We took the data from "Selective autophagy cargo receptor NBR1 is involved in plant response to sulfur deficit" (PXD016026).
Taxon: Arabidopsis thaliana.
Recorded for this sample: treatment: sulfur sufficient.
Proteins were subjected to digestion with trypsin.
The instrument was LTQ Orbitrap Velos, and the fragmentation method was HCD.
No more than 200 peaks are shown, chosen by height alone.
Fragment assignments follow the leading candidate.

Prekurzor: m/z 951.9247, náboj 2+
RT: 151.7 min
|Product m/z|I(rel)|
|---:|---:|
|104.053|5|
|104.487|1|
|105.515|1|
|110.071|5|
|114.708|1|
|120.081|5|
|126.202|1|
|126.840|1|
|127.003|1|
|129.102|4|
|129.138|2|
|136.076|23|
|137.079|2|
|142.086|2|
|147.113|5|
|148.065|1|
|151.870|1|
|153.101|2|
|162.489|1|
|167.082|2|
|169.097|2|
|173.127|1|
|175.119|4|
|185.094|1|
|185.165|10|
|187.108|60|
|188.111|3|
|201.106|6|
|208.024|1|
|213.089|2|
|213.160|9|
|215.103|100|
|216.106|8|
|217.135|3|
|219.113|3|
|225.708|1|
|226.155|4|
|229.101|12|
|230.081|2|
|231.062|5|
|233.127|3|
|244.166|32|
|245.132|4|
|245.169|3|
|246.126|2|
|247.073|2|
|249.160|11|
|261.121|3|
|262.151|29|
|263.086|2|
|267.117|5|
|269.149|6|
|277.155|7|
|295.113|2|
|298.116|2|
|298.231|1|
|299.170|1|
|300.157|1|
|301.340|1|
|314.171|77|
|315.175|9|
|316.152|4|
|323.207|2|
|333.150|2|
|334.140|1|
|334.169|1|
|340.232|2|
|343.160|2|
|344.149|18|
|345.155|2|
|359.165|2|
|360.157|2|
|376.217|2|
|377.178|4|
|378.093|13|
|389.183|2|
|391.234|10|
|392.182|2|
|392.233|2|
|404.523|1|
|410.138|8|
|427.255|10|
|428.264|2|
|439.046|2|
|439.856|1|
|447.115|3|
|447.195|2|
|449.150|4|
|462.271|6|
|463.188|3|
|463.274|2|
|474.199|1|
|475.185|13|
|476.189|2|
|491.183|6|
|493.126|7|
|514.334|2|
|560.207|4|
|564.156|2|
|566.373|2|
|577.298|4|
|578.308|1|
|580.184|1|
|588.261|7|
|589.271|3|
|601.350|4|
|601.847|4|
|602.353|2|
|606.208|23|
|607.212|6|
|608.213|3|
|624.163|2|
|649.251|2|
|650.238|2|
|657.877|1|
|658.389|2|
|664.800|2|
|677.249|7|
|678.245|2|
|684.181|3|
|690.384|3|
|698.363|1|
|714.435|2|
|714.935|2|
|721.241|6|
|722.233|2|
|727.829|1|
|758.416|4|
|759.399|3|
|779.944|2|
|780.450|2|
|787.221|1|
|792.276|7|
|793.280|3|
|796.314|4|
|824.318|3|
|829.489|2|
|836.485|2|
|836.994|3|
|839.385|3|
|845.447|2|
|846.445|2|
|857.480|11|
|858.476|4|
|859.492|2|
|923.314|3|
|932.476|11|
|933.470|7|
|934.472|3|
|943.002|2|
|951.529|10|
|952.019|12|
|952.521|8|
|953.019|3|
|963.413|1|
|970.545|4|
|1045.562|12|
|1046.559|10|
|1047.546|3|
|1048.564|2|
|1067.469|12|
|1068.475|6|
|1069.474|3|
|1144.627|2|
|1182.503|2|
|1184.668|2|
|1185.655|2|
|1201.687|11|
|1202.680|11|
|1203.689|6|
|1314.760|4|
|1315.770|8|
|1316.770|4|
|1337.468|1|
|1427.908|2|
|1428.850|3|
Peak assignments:
ion	m/z
immonium M	104.053
immonium F	120.081
y1-H2O+	129.102
immonium Y	136.076
immonium Y isotope	137.079
y1+	147.113
internal-VL-CO	185.165
a2+	187.108
a2+ isotope	188.111
internal-PM-CO	201.106
internal-DP	213.089
internal-VL	213.160
b2+	215.103
b2+ isotope	216.106
internal-AF	219.113
y2-H2O+	226.155
internal-PM	229.101
y2+	244.166
y2+ isotope	245.169
internal-MD	247.073
internal-LY-CO	249.160
internal-C[Methylthio]L	263.086
internal-YM-CO	267.117
internal-LY	277.155
internal-YM	295.113
internal-LDA	300.157
b3+	314.171
b3+ isotope	315.175
internal-DAF	334.140
y3+	391.234
internal-YMD	410.138
b4+	427.255
internal-C[Methylthio]LDA	449.150
y4+	462.271
y4+ isotope	463.274
internal-PMC[Methylthio]L	491.183
internal-DPMC[Methylthio]	493.126
y5+	577.298
internal-PMC[Methylthio]LD	606.208
internal-PMC[Methylthio]LD isotope	607.212
internal-PMC[Methylthio]LD 2nd isotope	608.213
internal-PMC[Methylthio]LDA	677.249
y6+	690.384
y7+	839.385
y9+	1067.469
y9+ isotope	1068.475
y9+ 2nd isotope	1069.474
y10+	1182.503
Proposed sequence: DVVLYMDPMC[Methylthio]LDAFPK (confidence 0.99)
Modified residues: methylthio (MMTS) blocking on C10; Elemental formula: C85H131N17O24S4; Monoisotopic mass: 1901.8436 Da; Error: -4.6 ppm; Cleavages seen: 12 of 15; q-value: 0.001; Protein match: Glutathione S-transferase class-mu 26 kDa isozyme (P08515); Residues: 160-175; Observed mass: 1901.835 Da; Cleavage: one end was not made by the enzyme; Stretches of unproven order: D1-V2, Y5-M6, P8-M9